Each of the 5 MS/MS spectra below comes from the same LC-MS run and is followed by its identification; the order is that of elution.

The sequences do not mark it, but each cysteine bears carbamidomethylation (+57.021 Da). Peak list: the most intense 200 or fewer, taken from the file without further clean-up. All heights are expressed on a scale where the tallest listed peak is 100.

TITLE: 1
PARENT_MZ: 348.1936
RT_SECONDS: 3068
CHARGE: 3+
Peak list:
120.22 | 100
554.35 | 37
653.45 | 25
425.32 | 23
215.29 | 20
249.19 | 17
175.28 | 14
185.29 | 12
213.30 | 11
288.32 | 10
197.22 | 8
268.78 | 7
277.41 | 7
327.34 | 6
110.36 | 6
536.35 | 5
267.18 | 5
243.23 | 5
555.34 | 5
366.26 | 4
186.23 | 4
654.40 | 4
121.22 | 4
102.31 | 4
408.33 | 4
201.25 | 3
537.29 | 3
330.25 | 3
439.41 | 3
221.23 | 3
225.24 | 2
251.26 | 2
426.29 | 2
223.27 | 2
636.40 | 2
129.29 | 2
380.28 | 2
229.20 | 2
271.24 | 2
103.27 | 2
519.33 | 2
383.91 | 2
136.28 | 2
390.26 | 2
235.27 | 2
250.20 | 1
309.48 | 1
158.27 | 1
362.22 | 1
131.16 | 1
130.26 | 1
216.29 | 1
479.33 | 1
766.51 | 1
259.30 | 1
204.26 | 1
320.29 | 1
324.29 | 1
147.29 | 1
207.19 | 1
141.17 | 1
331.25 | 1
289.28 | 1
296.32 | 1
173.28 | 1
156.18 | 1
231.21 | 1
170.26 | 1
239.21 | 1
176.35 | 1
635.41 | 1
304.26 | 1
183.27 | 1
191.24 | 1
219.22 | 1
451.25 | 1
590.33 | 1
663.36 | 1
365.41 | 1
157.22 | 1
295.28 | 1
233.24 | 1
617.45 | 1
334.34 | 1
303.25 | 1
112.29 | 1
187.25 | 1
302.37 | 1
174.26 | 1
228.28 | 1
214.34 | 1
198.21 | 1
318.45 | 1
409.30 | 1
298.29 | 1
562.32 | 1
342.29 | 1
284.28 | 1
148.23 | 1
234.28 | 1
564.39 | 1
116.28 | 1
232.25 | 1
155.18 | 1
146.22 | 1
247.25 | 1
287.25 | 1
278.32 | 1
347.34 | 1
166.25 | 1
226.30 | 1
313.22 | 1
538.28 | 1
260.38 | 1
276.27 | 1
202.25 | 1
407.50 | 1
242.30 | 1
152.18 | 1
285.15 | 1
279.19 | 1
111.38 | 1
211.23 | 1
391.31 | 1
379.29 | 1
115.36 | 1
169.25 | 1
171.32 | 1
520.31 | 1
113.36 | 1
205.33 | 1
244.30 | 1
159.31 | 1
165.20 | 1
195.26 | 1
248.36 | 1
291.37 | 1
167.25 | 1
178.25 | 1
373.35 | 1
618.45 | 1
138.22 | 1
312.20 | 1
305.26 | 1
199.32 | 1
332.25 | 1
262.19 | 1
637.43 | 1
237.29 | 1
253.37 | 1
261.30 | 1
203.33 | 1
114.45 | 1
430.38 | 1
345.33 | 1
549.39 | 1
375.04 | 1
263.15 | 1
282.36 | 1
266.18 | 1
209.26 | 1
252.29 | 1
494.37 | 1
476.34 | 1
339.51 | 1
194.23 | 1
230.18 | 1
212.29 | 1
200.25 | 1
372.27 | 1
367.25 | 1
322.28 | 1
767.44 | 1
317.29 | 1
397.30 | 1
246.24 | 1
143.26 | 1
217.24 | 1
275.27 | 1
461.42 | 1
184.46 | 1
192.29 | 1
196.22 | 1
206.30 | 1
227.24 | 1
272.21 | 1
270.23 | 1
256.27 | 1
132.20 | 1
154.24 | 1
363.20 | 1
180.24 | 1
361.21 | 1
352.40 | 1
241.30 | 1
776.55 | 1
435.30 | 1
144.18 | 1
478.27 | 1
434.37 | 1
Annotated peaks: y1 +R (175.28), y2 +I (288.32), y3 +H (425.32), y3^2 (213.30), y4 +E (554.35), y5 +V (653.45), y5^2 (327.34), y3-NH3 (408.33), y4-H2O (536.35), y4-H2O^2 (268.78), y5-NH3 (636.40), a2 (249.19), imm(F) (120.22), y3-NH3 M+1 (409.30), y3 M+1 (426.29), y4 M+1 (555.34), y5-NH3 M+1 (637.43), y5 M+1 (654.40)
Candidate: FELVEHIR [very strong]
Molecular formula: C48H75N13O13
Calculated monoisotopic mass: 1041.5607 Da
Precursor mass error: -1.7 ppm
Measured neutral mass: 1041.559 Da

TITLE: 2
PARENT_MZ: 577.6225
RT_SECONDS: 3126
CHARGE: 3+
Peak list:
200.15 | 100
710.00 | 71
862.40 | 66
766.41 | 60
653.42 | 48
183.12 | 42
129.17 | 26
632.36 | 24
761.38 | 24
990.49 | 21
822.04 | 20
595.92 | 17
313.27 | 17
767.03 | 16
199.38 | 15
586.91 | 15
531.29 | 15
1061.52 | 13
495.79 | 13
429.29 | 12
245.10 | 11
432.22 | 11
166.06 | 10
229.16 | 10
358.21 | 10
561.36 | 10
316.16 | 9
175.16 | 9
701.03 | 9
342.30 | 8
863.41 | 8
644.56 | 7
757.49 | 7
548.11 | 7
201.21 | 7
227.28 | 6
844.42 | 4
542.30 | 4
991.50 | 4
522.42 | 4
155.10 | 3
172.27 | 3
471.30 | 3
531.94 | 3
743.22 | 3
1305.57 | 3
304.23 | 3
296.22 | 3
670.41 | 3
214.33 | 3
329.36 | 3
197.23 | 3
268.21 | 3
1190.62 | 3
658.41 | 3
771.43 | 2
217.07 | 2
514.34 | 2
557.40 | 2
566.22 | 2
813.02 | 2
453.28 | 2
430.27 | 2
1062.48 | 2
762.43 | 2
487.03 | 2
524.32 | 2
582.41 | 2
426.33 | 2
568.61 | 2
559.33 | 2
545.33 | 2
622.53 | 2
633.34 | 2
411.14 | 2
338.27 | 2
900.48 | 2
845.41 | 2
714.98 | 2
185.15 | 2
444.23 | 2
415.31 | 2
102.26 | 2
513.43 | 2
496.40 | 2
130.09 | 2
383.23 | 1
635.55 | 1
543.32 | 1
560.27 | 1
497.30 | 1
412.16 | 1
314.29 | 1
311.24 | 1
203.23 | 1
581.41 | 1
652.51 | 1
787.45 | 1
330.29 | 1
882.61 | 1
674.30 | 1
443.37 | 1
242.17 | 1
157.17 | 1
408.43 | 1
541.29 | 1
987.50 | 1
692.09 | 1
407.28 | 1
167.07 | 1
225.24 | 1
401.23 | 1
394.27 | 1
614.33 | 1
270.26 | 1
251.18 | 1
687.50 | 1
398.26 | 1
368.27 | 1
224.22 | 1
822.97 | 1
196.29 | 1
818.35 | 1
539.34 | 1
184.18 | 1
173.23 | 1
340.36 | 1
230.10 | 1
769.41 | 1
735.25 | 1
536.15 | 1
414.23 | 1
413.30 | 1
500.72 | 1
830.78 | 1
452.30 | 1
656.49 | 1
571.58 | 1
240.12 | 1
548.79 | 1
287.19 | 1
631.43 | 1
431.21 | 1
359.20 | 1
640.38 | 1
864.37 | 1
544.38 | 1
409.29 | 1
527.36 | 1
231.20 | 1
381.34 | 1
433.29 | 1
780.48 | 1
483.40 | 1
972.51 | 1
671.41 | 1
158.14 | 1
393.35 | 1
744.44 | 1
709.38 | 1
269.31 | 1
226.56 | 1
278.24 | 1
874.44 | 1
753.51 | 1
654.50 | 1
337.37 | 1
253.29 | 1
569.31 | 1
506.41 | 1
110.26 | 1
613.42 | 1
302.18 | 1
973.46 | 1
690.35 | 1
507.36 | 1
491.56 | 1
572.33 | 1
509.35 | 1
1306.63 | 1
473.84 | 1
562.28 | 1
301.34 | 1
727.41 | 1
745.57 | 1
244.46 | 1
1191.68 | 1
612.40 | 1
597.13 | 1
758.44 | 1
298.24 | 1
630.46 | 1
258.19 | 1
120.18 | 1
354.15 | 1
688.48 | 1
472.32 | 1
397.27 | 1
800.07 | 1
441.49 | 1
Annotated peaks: y1 +R (175.16), y2 +E (304.23), y3 +Q (432.22), y4 +E (561.36), y5 +A (632.36), y6 +E (761.38), y7 +T (862.40), y8 +K (990.49), y8^2 (495.79), y9 +A (1061.52), y9^2 (531.29), y10 +E (1190.62), y10^2 (595.92), y11 +D (1305.57), y11^2 (653.42), y12^2 +L (710.00), y13^2 +I (766.41), b2 +AQ (200.15), b3 +I (313.27), b6 +LDE (670.41), y7-H2O (844.42), y9-H2O^2 (522.42), y10-H2O^2 (586.91), y12-H2O^2 (701.03), y13-H2O^2 (757.49), b2-NH3 (183.12), b3-NH3 (296.22), b5-NH3 (524.32), y3 M+1 (433.29), y4 M+1 (562.28), y5 M+1 (633.34), b6 M+1 (671.41), y6 M+1 (762.43), y7-H2O M+1 (845.41), y7 M+1 (863.41), y8 M+1 (991.50), y9 M+1 (1062.48), y10 M+1 (1191.68), y11 M+1 (1306.63)
Candidate: AQILDEAKTEAEQER [very strong]
Molecular formula: C71H119N21O29
Calculated monoisotopic mass: 1729.8483 Da
Precursor mass error: -1.5 ppm
Measured neutral mass: 1729.846 Da

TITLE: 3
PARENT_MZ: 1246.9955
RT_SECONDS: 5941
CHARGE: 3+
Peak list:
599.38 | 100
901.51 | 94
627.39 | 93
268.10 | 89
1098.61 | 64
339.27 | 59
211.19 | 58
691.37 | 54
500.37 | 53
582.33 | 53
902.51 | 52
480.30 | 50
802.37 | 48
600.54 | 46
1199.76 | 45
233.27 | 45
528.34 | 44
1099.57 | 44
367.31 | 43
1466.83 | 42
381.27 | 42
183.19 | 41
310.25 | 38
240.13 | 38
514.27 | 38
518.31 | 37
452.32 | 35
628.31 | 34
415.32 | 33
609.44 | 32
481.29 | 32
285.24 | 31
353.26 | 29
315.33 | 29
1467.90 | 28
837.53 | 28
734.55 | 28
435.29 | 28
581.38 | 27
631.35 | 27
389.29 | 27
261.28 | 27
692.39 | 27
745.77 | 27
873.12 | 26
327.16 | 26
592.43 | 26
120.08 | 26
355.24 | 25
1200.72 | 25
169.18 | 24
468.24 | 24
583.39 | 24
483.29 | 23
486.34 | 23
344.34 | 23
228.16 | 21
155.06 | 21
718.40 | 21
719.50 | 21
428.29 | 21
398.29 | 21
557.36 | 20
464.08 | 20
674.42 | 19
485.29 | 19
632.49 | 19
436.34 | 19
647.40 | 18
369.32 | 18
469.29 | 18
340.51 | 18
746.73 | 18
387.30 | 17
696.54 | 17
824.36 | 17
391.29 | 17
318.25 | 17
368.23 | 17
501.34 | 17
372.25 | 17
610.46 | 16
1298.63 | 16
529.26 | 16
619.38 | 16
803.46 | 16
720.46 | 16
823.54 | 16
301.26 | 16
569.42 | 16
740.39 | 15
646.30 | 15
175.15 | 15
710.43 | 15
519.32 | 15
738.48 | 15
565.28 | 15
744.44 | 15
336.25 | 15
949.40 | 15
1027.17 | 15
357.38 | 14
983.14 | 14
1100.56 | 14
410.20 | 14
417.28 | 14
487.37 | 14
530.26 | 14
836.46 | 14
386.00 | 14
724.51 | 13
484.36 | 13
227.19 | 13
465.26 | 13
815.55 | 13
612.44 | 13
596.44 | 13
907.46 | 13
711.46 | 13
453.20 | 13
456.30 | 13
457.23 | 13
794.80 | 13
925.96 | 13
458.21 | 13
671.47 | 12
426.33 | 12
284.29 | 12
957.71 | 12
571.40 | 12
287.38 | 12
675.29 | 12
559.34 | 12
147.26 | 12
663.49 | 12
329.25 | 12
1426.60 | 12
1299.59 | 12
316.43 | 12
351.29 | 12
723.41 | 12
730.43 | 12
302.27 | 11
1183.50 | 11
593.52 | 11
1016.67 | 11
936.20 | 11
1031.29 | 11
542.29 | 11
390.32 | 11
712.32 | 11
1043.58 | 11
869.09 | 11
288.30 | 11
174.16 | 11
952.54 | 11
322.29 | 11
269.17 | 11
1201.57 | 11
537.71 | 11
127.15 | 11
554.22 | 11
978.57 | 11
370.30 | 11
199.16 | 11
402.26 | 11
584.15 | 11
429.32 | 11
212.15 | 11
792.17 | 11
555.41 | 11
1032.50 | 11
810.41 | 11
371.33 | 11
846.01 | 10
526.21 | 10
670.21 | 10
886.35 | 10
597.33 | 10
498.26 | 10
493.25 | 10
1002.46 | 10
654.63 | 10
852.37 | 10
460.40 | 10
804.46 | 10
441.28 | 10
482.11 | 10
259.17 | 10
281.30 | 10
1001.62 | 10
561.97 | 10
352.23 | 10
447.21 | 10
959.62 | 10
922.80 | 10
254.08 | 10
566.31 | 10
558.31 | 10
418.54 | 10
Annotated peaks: y3 +LEK (389.29), y4 +E (518.31), y5 +L (631.35), y6 +L (744.44), y8 +EQ (1001.62), y9 +P (1098.61), y10 +T (1199.76), y13 +PAV (1466.83), b3 +FLG (318.25), b4 +P (415.32), b5 +L (528.34), b6 +V (627.39), b7 +P (724.51), b8 +I (837.53), b19^2 (1027.17), y2-NH3 (259.17), y3-NH3 (372.25), b6-H2O (609.44), a2 (233.27), imm(F) (120.08), y4 M+1 (519.32), b5 M+1 (529.26), b6-H2O M+1 (610.46), b6 M+1 (628.31), y9 M+1 (1099.57), y10 M+1 (1200.72), y13 M+1 (1467.90)
Candidate: FLGPLVPIPTQHQVPNDAQGYPAVTPEQLLELEK [strong]
Molecular formula: C172H268N42O51
Calculated monoisotopic mass: 3737.9669 Da
Precursor mass error: -0.6 ppm
Measured neutral mass: 3737.965 Da

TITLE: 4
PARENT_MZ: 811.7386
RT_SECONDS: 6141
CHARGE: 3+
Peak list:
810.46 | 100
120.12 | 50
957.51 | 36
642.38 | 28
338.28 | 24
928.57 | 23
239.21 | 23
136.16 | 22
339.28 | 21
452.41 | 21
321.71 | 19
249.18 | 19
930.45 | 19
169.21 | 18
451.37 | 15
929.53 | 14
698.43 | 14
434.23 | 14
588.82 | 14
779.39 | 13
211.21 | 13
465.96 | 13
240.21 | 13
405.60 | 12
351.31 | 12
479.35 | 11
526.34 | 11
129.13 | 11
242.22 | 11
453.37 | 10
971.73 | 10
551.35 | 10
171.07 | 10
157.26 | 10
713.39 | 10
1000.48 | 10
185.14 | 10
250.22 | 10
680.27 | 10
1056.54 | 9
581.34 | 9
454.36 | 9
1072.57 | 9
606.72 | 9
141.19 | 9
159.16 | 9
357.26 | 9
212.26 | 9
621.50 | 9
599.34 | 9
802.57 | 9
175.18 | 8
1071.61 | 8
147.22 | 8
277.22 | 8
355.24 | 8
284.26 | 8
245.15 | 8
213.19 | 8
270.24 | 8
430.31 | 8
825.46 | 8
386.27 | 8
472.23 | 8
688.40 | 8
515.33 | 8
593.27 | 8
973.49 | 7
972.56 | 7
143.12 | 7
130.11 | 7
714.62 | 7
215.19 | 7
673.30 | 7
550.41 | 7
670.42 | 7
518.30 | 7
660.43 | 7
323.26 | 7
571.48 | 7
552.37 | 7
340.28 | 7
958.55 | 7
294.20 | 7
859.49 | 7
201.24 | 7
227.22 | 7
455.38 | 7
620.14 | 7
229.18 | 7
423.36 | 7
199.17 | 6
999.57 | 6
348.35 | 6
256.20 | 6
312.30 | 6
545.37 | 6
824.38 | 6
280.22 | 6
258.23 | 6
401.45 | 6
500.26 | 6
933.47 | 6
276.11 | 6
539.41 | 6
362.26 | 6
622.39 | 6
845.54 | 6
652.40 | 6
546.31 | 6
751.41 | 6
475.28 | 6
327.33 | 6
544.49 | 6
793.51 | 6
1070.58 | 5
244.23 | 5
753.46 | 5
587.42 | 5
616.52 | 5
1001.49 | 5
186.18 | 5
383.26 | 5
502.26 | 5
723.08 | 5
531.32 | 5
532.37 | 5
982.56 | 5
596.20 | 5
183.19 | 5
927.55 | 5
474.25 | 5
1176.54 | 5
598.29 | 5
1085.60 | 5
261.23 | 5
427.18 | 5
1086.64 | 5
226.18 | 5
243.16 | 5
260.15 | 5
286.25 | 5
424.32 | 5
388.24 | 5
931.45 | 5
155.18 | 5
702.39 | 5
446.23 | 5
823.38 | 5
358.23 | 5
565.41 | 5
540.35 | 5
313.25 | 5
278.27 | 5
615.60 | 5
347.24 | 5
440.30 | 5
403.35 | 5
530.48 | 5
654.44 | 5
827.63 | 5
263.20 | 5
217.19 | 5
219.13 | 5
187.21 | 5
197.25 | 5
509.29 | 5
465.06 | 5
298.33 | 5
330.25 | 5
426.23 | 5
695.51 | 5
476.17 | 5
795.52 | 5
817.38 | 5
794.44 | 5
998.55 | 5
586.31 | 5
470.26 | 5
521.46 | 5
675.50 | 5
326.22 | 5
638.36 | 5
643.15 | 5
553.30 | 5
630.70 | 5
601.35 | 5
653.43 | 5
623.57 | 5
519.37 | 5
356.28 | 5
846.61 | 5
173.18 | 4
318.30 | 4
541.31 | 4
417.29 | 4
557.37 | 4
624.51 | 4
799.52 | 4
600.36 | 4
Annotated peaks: y1 +R (175.18), y4 +TTP (474.25), y5 +A (545.37), y6 +P (642.38), y6^2 (321.71), y7 +A (713.39), y9 +FP (957.51), y10 +V (1056.54), b2 +AV (171.07), b5 +FDC (593.27), b8 +WPG (933.47), b6 or y15^2 (779.39), imm(F) (120.12), imm(W) (159.16), y9 M+1 (958.55)
Candidate: AVFDCWPGPVTFVFPAPATTPR [very strong]
Molecular formula: C116H165N27O29S
Calculated monoisotopic mass: 2432.1987 Da
Precursor mass error: -2.0 ppm
Measured neutral mass: 2432.194 Da

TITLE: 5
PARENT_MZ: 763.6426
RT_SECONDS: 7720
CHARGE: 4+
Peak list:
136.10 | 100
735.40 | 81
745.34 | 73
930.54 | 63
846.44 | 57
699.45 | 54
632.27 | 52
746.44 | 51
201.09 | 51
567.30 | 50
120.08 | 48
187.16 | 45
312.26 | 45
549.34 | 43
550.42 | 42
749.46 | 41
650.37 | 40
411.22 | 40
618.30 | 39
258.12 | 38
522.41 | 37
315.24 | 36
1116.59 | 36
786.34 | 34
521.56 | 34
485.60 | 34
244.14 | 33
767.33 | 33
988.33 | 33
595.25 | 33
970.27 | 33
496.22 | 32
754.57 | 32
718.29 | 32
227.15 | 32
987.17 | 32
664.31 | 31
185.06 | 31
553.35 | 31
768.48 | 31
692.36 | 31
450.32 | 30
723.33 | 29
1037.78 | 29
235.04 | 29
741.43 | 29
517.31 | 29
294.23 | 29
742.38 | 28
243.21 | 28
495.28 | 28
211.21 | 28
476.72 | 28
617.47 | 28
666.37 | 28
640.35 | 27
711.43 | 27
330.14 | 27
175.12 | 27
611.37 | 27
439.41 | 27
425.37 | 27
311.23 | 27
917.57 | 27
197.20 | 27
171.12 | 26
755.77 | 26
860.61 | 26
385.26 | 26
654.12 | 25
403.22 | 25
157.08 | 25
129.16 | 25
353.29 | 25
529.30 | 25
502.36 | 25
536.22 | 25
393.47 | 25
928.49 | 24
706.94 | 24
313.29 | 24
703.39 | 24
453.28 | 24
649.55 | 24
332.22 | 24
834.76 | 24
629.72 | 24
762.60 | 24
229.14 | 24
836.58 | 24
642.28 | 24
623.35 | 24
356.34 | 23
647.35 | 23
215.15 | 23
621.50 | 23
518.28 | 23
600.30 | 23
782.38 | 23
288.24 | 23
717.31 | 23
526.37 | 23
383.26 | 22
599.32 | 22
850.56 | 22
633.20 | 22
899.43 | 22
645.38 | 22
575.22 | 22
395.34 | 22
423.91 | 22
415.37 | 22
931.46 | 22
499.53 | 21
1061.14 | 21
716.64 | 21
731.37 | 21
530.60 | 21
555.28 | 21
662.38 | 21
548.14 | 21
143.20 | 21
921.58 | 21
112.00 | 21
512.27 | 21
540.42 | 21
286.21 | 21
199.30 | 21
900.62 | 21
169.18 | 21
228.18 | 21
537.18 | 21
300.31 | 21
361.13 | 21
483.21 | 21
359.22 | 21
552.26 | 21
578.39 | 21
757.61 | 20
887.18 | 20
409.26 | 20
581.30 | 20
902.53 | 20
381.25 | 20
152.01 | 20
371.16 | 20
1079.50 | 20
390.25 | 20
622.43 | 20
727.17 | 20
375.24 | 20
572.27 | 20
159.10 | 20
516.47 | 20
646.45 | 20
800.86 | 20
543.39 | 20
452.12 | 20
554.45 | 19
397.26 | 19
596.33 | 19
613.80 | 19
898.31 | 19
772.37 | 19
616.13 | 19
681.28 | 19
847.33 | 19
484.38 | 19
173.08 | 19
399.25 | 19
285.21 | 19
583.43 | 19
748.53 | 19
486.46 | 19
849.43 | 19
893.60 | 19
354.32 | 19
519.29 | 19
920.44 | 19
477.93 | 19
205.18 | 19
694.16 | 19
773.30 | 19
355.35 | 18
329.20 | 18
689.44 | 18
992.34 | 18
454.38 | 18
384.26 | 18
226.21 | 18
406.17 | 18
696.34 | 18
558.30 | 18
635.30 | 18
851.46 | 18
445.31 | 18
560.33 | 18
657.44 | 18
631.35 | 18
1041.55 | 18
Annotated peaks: y4 (517.31), y5 +D (632.27), y6 +I (745.34), y7 +T (846.44), y8 +A (917.57), y10 +QA (1116.59), b2 +EV (229.14), b3 +G (286.21), b9 (786.34), a2 (201.09), a3 (258.12), b10 or y8-H2O (899.43), b12 or y19^2 (1041.55), imm(F) (120.08), imm(Y) (136.10), y5 M+1 (633.20), y7 M+1 (847.33)
Candidate: EVGEATAAGLAAYFGTLEALQAATIDELQK [strong]
Molecular formula: C135H215N33O47
Calculated monoisotopic mass: 3050.5448 Da
Precursor mass error: -1.2 ppm
Measured neutral mass: 3050.541 Da

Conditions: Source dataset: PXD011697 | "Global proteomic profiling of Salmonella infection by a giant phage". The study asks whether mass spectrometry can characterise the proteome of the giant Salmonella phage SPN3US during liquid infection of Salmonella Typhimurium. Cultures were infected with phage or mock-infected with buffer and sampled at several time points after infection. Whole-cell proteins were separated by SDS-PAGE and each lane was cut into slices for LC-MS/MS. Sample details: organism: Salmonella enterica serovar Typhimurium; material: cells; medium: M9CA medium with glucose. Digestion enzyme: trypsin. What were the spectra measured on? Orbitrap Fusion Lumos. Low-resolution MS/MS; allow 0.5 m/z on fragment masses.